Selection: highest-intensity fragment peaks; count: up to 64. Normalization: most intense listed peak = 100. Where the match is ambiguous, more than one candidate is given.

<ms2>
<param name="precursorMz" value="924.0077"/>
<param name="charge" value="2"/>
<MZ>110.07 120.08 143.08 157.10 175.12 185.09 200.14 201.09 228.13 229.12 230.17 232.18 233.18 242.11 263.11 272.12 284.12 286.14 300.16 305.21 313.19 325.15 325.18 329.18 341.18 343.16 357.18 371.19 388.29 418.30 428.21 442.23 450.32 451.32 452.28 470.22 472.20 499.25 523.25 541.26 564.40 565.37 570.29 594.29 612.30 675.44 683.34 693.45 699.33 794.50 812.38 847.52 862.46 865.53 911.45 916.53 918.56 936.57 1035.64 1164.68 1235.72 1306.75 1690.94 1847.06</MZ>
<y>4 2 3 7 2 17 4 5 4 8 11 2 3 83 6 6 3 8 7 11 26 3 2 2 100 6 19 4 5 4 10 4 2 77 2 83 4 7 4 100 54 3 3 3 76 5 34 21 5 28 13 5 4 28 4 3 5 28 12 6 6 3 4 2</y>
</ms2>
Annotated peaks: y1 +K(tmtpro) (451.32) | y2 +I (564.40) | y3 +E (693.45) | y4 +T (794.50) | y5 +A (865.53) | y6 +A (936.57) | y7 +V (1035.64) | y8 +E (1164.68) | y9 +A (1235.72) | y10 +A (1306.75) | b2 +(ac)-AA (185.09) | b3 +G (242.11) | b4 +V (341.18) | b5 +E (470.22) | b6 +A (541.26) | b7 +A (612.30) | b8 +A (683.34) | b9 +E (812.38) | b10 +V (911.45) | y3-H2O (675.44) | y5-H2O (847.52) | y6-H2O (918.56) | b6-H2O (523.25) | b7-H2O (594.29) | a2 (157.10) | a4 (313.19) | a5 (442.23) | int(AA) (143.08) | int(EA) (201.09) | int(AGV) (228.13) | int(VE) (229.12) | int(EAA) (272.12) | int(GVE) (286.14) | int(VEA) (300.16) | int(EAAA) (343.16) | int(AGVE) (357.18) | int(VEAA) (371.19) | cleaved tag (305.21)
Sequence: (ac)-AAGVEAAAEVAATEIK(tmtpro), 0.99
Chemical formula: C74[13C]7H136N18[15N]2O28; Calculated monoisotopic mass: 1846.0008 Da; Error: -0.0 ppm; Explained intensity: 90%; Backbone bonds with an ion: 14 of 15; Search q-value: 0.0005; Organism: Homo sapiens; Observed mass: 1846.001 Da

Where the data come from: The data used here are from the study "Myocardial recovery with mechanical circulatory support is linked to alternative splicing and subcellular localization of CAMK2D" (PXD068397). Sample origin: Homo sapiens. Enzyme used for proteolysis: trypsin. Acquisition instrument: Q Exactive HF-X. These are deconvoluted peaks, so an ion of higher charge, the precursor included, can appear at its 1+ m/z.